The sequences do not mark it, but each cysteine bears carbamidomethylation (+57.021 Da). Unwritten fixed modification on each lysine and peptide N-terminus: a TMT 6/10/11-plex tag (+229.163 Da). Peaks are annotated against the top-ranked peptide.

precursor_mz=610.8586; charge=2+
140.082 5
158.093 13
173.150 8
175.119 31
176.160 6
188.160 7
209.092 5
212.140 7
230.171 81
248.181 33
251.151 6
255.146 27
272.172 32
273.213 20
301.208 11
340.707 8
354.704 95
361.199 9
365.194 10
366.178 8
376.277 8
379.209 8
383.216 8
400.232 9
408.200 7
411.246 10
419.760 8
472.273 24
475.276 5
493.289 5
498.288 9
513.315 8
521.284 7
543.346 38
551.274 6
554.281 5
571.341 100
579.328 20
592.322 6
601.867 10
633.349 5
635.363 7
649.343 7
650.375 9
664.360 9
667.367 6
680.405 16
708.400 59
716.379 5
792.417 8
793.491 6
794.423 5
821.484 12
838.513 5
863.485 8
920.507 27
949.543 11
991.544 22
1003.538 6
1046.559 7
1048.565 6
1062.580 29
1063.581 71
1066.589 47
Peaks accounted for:
158.093 → y1-NH3
175.119 → y1
230.171 → intact tag
251.151 → HI internal
255.146 → y2-NH3
272.172 → y2
273.213 → a1
301.208 → b1
354.704 → b6++
379.209 → HIQ internal
400.232 → y3
411.246 → b7++
472.273 → b4
475.276 → b8++
513.315 → y4
543.346 → a5
571.341 → b5
633.349 → y5-NH3
650.375 → y5
680.405 → a6
708.400 → b6
793.491 → a7
821.484 → b7
863.485 → y8
920.507 → y9
949.543 → b8
Peptide: AGGGVHIQPR 99%
Modified residues: only the fixed ones; Matched intensity: 60%; Backbone bonds with an ion: 8 of 9; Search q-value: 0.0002; Observed mass: 1219.703 Da

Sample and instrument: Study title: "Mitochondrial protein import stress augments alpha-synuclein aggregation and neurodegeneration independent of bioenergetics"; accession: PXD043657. The sample was prepared from Mus musculus. Experimental condition: material: spinal cord, Triton X-100 insoluble fraction; extract: 0.5% Triton X-100 insoluble fraction. Peptides were generated by digestion with trypsin. Run on Orbitrap Fusion Lumos.